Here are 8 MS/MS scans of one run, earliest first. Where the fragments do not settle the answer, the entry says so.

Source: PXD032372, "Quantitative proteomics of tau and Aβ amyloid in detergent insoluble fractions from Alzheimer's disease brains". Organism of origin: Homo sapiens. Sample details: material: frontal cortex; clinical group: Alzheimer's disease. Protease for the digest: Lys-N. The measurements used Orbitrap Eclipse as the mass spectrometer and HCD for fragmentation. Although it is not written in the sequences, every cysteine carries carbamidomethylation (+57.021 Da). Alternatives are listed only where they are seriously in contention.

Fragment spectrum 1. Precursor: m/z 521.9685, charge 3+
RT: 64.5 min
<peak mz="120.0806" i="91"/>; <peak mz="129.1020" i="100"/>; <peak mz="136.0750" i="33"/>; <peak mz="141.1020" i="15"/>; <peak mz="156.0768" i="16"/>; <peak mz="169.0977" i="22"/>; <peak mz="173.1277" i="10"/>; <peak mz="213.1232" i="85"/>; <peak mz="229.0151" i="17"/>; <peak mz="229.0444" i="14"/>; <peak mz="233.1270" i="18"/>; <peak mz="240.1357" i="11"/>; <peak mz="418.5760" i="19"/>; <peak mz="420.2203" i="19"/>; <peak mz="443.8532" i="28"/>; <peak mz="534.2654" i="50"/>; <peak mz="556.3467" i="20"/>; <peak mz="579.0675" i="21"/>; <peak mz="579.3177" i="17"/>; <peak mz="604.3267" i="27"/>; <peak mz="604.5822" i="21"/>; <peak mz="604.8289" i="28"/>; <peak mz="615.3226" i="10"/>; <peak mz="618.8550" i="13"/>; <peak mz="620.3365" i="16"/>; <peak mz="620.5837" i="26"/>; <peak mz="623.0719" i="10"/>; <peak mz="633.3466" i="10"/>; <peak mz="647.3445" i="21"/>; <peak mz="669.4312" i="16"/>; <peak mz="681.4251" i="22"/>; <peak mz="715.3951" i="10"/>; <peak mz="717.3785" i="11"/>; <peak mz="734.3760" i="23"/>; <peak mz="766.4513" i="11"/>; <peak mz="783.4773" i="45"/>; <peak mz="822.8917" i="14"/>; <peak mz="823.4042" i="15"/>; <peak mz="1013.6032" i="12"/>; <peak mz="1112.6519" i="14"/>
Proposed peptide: KKPMSLASGLVPAAPP
How sure: about even
Interpreted peaks:
| m/z | ion |
|---|---|
| 213.12 | y2 +PP |
| 129.10 | b2(2+) +KK |
| 1112.65 | b11 |
| 240.14 | int PAA |
Likely also present: KPLTIGAFSLNSRTG/3 at m/z 521.29, with y4 420.22, y5 534.27, y6 647.34, b7 681.43, y7 734.38

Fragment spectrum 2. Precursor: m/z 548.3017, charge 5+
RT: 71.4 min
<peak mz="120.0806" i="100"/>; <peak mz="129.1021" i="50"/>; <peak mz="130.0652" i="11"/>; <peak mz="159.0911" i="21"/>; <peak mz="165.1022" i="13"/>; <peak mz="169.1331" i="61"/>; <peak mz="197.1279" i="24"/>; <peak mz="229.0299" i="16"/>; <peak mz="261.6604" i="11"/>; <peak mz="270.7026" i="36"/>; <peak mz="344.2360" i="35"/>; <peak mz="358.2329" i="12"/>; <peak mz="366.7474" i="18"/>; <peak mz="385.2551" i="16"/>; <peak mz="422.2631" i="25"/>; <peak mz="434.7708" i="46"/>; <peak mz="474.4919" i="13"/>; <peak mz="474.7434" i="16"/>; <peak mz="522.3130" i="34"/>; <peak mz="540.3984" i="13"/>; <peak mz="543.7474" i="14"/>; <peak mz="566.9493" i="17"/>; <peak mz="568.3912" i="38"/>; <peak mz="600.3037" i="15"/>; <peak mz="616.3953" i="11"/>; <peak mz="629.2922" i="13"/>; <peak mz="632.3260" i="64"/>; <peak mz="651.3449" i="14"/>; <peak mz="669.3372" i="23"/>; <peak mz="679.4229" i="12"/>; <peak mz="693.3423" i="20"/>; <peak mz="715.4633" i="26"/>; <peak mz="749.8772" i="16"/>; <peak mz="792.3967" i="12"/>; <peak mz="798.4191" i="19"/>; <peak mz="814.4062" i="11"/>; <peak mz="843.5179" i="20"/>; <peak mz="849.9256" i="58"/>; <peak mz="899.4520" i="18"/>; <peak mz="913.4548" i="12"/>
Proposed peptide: KRALVFQPVAELKDQTDFEHRIP
How sure: almost certain
Share of listed intensity explained: 63%
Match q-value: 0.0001
Interpreted peaks:
| m/z | ion |
|---|---|
| 385.26 | y3 +RIP |
| 522.31 | y4 +H |
| 261.66 | y4(2+) |
| 798.42 | y6 +FE |
| 913.45 | y7 +D |
| 629.29 | y10(2+) +DQT |
| 693.34 | y11(2+) +K |
| 749.88 | y12(2+) +L |
| 814.41 | y13(2+) +E |
| 849.93 | y14(2+) +A |
| 566.95 | y14(3+) |
| 899.45 | y15(2+) +V |
| 632.33 | y16(3+) +P |
| 568.39 | b5 |
| 715.46 | b6 +F |
| 358.23 | b6(2+) |
| 843.52 | b7 +Q |
| 422.26 | b7(2+) |
| 540.40 | a5 |
| 169.13 | int PV-CO |
| 197.13 | int PV |
| 120.08 | imm. F |

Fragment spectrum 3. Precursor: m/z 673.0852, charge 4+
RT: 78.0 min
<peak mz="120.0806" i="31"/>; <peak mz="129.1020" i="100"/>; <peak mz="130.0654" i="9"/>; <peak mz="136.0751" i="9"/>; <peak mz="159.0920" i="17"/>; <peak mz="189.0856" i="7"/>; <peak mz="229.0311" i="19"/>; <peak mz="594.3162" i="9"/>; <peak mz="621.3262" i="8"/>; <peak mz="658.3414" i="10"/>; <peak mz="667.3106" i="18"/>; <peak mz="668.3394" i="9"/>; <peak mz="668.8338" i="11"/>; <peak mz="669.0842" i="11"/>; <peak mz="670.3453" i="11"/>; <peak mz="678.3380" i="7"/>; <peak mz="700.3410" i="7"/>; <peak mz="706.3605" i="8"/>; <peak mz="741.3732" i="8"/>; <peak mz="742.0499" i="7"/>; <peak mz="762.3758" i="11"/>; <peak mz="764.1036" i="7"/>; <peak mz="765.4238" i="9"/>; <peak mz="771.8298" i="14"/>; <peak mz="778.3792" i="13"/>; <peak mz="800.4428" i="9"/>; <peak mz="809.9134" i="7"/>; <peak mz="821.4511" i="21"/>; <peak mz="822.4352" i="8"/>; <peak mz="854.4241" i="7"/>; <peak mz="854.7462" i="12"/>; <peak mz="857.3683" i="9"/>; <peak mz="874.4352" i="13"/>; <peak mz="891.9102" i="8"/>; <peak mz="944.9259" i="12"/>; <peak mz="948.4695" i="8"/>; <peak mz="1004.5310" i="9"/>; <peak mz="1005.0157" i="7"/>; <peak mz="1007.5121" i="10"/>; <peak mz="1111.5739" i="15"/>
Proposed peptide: KTELDAHFENLLARADSTKNWTE
How sure: highly likely
Share of listed intensity explained: 26%
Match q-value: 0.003
Interpreted peaks:
| m/z | ion |
|---|---|
| 778.38 | y6 |
| 809.91 | y14(2+) |
| 874.44 | y15(2+) +E |
| 854.42 | y22(3+) |
| 658.34 | b6 |
| 706.36 | b12(2+) |
| 1007.51 | y17-H2O(2+) |
| 668.83 | prec-NH3(4+) |
| 120.08 | imm. F |
| 159.09 | imm. W |
| 669.08 | prec-NH3(4+) iso1 |

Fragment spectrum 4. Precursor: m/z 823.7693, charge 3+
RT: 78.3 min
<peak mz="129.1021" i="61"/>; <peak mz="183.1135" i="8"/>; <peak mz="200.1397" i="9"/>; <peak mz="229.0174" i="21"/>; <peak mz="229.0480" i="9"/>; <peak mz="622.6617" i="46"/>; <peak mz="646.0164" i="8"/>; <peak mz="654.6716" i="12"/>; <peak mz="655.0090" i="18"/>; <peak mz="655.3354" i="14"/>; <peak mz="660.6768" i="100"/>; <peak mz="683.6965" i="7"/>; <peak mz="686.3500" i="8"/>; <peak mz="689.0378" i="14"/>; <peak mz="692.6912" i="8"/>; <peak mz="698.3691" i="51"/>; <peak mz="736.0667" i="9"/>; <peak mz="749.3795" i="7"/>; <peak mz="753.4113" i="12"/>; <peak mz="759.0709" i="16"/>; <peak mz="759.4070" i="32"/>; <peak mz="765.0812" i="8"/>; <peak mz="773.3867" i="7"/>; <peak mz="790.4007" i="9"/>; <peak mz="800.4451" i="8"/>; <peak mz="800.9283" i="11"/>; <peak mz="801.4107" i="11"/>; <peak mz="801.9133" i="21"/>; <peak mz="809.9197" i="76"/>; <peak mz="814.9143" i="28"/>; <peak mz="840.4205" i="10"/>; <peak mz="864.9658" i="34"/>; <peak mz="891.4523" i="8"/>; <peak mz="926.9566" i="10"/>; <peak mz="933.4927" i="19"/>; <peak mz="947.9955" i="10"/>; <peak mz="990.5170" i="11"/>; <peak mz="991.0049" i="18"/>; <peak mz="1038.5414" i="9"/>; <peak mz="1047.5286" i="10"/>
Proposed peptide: KATTADGSSILDRAVIEHNLLSAS
How sure: about even
Interpreted peaks:
| m/z | ion |
|---|---|
| 200.14 | b2 +KA |
| 800.45 | b16(2+) |
| 864.97 | b17(2+) +E |
| 933.49 | b18(2+) +H |
| 990.52 | b19(2+) +N |
| 183.11 | b2-NH3 |
| 1038.54 | b20-NH3(2+) |

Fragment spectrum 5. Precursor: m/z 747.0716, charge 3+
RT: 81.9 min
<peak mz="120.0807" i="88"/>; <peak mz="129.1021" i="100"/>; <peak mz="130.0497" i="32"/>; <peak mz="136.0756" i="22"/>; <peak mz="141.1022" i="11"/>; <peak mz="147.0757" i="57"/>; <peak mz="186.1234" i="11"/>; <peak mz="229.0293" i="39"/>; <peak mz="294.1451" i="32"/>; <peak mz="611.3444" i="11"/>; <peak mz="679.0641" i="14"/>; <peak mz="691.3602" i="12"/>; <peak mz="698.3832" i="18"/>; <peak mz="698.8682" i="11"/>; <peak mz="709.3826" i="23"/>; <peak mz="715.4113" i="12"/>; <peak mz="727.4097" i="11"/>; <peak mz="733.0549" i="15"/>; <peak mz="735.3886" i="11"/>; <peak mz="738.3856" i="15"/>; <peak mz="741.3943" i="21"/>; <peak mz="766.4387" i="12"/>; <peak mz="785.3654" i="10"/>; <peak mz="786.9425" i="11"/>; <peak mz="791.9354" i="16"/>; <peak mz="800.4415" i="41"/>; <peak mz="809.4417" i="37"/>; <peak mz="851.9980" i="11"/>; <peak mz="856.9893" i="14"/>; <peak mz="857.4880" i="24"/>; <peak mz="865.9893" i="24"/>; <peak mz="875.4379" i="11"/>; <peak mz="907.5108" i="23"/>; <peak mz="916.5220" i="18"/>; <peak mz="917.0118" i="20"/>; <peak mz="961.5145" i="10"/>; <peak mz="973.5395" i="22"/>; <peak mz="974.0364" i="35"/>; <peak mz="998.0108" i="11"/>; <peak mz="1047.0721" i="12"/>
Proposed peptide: KIQKDRLVAEFTTSLTNFQ
How sure: highly likely
Share of listed intensity explained: 53%
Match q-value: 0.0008
Interpreted peaks:
| m/z | ion |
|---|---|
| 147.08 | y1 +Q |
| 294.15 | y2 +F |
| 715.41 | b12(2+) |
| 809.44 | b14(2+) +TS |
| 865.99 | b15(2+) +L |
| 916.52 | b16(2+) +T |
| 973.54 | b17(2+) +N |
| 1047.07 | b18(2+) +F |
| 130.05 | y1-NH3 |
| 800.44 | b14-H2O(2+) |
| 856.99 | b15-H2O(2+) |
| 857.49 | b15-NH3(2+) |
| 907.51 | b16-H2O(2+) |
| 741.39 | prec-NH3(3+) |
| 120.08 | imm. F |
| 974.04 | b17(2+) iso1 |

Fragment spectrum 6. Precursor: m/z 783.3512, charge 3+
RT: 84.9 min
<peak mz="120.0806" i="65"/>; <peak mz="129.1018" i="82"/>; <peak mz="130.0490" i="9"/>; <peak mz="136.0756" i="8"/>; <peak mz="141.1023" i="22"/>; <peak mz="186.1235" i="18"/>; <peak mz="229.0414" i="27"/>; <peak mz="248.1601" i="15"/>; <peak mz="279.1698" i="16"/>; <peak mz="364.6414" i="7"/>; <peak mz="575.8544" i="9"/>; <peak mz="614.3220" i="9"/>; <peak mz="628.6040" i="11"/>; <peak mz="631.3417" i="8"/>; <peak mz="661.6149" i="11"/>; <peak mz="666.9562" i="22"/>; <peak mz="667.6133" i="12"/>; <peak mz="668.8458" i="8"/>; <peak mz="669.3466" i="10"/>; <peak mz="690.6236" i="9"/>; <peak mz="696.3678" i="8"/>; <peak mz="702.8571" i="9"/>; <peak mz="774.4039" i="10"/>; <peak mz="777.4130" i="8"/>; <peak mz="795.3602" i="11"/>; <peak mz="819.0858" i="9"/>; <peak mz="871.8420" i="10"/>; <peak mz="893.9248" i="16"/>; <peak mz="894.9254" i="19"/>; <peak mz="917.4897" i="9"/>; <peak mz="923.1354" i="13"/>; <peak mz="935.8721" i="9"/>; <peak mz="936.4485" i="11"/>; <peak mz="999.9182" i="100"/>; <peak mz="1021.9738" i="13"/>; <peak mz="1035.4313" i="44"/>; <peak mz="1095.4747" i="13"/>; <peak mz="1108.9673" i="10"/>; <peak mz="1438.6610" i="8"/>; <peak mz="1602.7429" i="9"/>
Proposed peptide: KQSRDCFGCLREWCDAFL
How sure: about even
Interpreted peaks:
| m/z | ion |
|---|---|
| 279.17 | y2 +FL |
| 999.92 | b15(2+) |
| 1035.43 | b16(2+) +A |
| 1108.97 | b17(2+) +F |
| 120.08 | b2-H2O(2+) |

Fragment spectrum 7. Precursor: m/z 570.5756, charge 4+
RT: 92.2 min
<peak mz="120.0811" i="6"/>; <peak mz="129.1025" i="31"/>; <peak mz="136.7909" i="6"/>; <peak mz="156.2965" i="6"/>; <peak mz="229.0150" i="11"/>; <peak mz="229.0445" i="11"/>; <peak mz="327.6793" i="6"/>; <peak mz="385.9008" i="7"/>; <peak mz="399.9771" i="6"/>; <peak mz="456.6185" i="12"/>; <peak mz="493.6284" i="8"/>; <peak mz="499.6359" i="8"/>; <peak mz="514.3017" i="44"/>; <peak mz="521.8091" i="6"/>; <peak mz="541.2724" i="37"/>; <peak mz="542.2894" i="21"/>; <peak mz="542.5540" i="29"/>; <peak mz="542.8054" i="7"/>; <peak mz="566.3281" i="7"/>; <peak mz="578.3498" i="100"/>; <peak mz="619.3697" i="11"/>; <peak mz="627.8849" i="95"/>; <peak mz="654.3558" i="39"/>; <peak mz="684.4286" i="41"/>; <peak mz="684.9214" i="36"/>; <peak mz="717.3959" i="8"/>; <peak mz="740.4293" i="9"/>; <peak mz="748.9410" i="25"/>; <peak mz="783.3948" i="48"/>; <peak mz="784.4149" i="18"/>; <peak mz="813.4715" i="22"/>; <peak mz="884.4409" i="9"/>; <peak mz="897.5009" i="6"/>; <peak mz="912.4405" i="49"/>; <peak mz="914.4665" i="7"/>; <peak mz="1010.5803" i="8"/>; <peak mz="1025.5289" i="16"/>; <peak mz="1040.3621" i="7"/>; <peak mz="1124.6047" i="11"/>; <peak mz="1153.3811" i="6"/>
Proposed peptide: [Acetyl]-AERAALEELVKLQGERVRGL
How sure: highly likely
Share of listed intensity explained: 73%
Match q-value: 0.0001
Interpreted peaks:
| m/z | ion |
|---|---|
| 514.30 | y9(2+) |
| 578.35 | y10(2+) +K |
| 385.90 | y10(3+) |
| 627.88 | y11(2+) +V |
| 684.43 | y12(2+) +L |
| 456.62 | y12(3+) |
| 748.94 | y13(2+) +E |
| 499.64 | y13(3+) |
| 813.47 | y14(2+) +E |
| 541.27 | b5 |
| 654.36 | b6 +L |
| 327.68 | b6(2+) |
| 783.39 | b7 +E |
| 912.44 | b8 +E |
| 1025.53 | b9 +L |
| 1124.60 | b10 +V |
| 897.50 | y8-NH3 |
| 1010.58 | y9-NH3 |
| 619.37 | y11-NH3(2+) |
| 740.43 | y13-NH3(2+) |
| 884.44 | a8 |
| 566.33 | prec-NH3(4+) |

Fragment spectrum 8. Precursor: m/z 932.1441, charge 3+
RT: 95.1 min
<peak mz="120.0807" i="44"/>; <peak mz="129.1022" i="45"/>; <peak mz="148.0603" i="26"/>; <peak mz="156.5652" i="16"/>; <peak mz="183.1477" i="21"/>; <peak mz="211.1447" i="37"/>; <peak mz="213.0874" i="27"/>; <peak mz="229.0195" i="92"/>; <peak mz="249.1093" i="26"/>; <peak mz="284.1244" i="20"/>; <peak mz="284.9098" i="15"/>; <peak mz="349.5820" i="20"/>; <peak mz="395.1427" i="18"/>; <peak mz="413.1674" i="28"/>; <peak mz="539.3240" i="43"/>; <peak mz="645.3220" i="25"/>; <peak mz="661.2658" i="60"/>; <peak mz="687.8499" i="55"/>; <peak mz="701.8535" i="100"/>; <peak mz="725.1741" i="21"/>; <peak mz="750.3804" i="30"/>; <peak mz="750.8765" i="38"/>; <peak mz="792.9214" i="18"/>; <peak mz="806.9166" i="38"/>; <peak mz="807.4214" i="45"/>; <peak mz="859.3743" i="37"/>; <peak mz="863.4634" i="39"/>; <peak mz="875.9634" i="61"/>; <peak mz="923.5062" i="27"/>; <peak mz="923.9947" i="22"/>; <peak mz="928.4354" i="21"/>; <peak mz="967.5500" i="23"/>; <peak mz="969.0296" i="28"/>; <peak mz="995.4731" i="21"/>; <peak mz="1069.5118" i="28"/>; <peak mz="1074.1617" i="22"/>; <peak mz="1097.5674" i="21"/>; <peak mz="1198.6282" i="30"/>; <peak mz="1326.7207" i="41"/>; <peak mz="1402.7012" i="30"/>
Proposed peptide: KLTQDSRM[Oxidation]ESPIPILPLPTPDAETE
How sure: highly likely
Share of listed intensity explained: 42%
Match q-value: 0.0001
Interpreted peaks:
| m/z | ion |
|---|---|
| 148.06 | y1 +E |
| 249.11 | y2 +T |
| 661.27 | y6 |
| 859.37 | y8 +PT |
| 1069.51 | y10 +PL |
| 645.32 | b11(2+) |
| 1402.70 | b12 +I |
| 701.85 | b12(2+) |
| 750.38 | b13(2+) +P |
| 806.92 | b14(2+) +I |
| 863.46 | b15(2+) +L |
| 284.12 | int PDA |
| 413.17 | int PDAE |
| 750.88 | b13(2+) iso1 |
| 807.42 | b14(2+) iso1 |